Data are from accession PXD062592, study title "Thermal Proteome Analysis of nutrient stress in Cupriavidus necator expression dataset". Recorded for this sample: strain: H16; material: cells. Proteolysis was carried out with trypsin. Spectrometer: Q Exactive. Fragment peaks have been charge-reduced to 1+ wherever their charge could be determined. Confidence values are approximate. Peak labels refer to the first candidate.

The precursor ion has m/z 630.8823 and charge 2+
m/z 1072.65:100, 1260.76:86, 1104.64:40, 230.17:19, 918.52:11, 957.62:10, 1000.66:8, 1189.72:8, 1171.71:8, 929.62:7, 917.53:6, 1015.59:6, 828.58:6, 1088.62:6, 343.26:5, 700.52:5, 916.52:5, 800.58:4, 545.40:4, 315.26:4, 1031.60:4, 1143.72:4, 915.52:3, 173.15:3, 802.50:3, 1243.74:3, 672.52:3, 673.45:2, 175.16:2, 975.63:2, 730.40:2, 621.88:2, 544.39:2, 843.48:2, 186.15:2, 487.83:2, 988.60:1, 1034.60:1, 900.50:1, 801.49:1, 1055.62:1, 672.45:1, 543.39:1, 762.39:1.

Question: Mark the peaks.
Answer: {"230.17": "whole tag", "315.26": "a1+", "343.26": "b1+", "621.88": "precursor-H2O++", "672.52": "a2+", "700.52": "b2+", "730.40": "internal-K(+229.16)QED", "800.58": "a3+", "828.58": "b3+", "900.50": "y6-H2O+", "918.52": "y6+", "929.62": "a4+", "957.62": "b4+", "1055.62": "b5-NH3+", "1072.65": "b5+", "1143.72": "a6+", "1171.71": "b6+", "1260.76": "precursor+"}

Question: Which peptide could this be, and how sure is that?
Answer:
1) (+229.16)-LK(+229.16)QEDVA | 99%

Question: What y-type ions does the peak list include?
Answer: y6.